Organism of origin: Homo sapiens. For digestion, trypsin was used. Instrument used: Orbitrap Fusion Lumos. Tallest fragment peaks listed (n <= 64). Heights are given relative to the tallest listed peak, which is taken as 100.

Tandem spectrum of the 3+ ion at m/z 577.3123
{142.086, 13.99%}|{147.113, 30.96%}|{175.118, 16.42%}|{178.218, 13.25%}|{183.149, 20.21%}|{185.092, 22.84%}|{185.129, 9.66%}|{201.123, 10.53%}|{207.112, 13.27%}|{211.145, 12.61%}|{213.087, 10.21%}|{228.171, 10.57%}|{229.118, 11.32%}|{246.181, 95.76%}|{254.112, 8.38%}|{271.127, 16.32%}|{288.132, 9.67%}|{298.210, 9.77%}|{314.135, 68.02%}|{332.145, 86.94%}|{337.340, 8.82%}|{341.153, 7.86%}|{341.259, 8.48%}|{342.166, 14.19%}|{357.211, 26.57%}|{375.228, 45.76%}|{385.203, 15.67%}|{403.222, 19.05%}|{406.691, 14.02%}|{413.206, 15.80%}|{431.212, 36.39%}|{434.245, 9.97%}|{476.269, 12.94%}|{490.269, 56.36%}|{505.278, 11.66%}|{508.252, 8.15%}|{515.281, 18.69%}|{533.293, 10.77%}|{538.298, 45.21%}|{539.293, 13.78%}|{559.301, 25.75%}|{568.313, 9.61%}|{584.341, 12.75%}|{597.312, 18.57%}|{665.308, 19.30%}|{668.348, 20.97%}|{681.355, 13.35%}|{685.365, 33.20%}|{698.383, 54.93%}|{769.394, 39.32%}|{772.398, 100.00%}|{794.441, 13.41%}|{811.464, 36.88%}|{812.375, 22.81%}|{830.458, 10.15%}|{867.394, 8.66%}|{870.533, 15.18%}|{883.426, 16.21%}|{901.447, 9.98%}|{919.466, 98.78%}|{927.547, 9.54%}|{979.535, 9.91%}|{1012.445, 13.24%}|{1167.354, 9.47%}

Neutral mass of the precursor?
Multiplying (m/z − 1.00728) by 3 gives a neutral mass of 1728.915 Da.

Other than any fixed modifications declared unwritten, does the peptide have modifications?
None to report.

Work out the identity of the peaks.
y1 (175.118), y4 (538.298), y5 (685.365), y6 (772.398), y7 (919.466), b3 (341.259), b5 (584.341), b6 (698.383), b7 (811.464), y5-NH3 (668.348), y7-H2O (901.447), b6-NH3 (681.355), b7-NH3 (794.441), b13-H2O^2 (769.394)

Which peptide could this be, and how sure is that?
* KLVDQNIFSFYLSR (98%)

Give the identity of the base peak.
That peak, m/z 772.398, is y6: the last 6 residues (SFYLSR), charge 1+.

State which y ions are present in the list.
y1, y4, y5, y6 and y7.

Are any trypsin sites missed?
It contains 1, located after K1.

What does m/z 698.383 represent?
The peak at m/z 698.383 comes from b6, that is, the first 6 residues (KLVDQN), charge 1+.